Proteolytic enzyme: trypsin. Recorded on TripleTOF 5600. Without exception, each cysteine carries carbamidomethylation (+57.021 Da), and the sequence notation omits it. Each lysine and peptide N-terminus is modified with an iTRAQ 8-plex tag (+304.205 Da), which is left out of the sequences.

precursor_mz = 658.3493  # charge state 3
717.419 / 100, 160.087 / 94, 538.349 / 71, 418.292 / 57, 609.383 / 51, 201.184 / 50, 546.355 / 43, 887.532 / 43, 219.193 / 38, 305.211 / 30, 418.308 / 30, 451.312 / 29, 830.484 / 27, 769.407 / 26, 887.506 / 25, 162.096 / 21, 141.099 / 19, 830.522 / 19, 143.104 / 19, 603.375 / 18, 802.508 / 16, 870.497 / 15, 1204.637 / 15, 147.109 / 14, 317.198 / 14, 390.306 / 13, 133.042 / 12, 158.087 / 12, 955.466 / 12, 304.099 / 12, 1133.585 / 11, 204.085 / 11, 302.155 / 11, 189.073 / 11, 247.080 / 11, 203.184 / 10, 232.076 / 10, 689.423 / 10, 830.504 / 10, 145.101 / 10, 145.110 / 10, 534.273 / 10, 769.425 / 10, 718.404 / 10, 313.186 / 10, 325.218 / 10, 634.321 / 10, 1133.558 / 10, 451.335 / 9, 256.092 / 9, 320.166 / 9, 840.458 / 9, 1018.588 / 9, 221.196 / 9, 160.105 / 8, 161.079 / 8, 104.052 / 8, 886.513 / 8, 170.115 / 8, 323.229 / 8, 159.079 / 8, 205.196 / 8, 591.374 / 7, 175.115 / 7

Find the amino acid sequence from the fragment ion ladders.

The precursor appears at m/z 658.3493 with charge 3+; its neutral mass is 1972.026 Da.

y ladder, read from the C-terminal end, beginning with water plus a proton (19.018):
y1 451.312: +432.294 = K(+304.21)
y2 538.349: +87.037 = S
y3 609.383: +71.034 = A
y4 769.425: +160.042 = C(+57.02)
y5 840.458: +71.033 = A
y6 955.466: +115.008 = D
From the last y ion to the intact peptide (MH+): 1017.57 = a stretch that the mass alone does not identify

b ladder, starting at 1.007 for a proton, read from the N-terminus:
b1 418.292: +417.285 = L/I with the terminal +304.21
b2 546.355: +128.063 = Q
b3 603.375: +57.020 = G
b4 717.419: +114.044 = N
b5 830.504: +113.085 = L/I
b6 887.532: +57.028 = G
b8 1133.585: +246.053 = possibly D + M
b9 1204.637: +71.052 = A

Across the two ladders, b 887.532 to the complement of y 955.466: 131.04 = M

The matching peptide is LQGNIGMDACASK; 1972.033 Da is its calculated mass. The mass differences alone cannot distinguish L from I.

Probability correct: 99%
Annotation:
imm M	104.052
imm C(cam)	133.042
AC internal	232.076
IGM internal	302.155
cleaved tag	305.211
a1	390.306
b1	418.292
y1	451.312
y2	538.349
b2	546.355
y3-H2O	591.374
b3	603.375
y3	609.383
a4	689.423
b4	717.419
y4	769.425
a5	802.508
b5	830.504
y5	840.458
b6-NH3	870.497
b6	887.532
y6	955.466
b8	1133.585
b9	1204.637